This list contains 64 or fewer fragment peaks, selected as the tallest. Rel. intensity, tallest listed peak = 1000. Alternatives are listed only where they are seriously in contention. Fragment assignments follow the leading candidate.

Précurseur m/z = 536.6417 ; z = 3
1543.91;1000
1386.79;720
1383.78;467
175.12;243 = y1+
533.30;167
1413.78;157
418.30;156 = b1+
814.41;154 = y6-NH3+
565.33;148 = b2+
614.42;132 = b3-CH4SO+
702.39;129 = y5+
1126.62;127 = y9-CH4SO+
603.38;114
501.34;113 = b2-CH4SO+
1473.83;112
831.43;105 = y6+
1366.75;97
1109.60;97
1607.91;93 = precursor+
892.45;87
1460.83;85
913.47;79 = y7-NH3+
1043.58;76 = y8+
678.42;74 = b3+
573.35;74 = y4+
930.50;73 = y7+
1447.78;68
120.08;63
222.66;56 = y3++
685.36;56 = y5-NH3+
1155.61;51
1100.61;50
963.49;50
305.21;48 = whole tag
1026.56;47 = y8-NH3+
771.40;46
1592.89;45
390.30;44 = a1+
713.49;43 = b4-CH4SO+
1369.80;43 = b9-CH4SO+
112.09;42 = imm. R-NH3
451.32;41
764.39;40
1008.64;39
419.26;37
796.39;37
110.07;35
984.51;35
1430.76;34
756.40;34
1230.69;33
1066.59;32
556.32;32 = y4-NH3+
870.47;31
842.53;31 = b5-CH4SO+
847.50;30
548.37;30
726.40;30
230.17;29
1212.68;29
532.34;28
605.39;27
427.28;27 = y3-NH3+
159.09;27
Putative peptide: (tmtpro)-LM(ox)LVEEELRR
Probability: 0.99
Mods: a TMTpro tag on the N-terminus and oxidation on M2; Molecular formula: C63[13C]7H123N17[15N]2O21S; Theoretical neutral mass: 1606.9037 Da; Explained intensity: 35%; Protein: Ras/Rap GTPase-activating protein SynGAP (Syngap1, Q9QUH6); Taxon: Rattus norvegicus; Neutral mass: 1606.903 Da; Residues the ladder does not order: L8-R9

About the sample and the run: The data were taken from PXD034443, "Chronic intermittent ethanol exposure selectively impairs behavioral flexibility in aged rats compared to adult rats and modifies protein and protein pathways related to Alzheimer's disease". Sample from Rattus norvegicus. Sample details: material: hippocampus; time: aged (70 weeks old at start); tmt mix: ethanol gavage and water gavage rats; fraction: 3. Proteolysis was carried out with trypsin. Analysis was carried out on Q Exactive HF.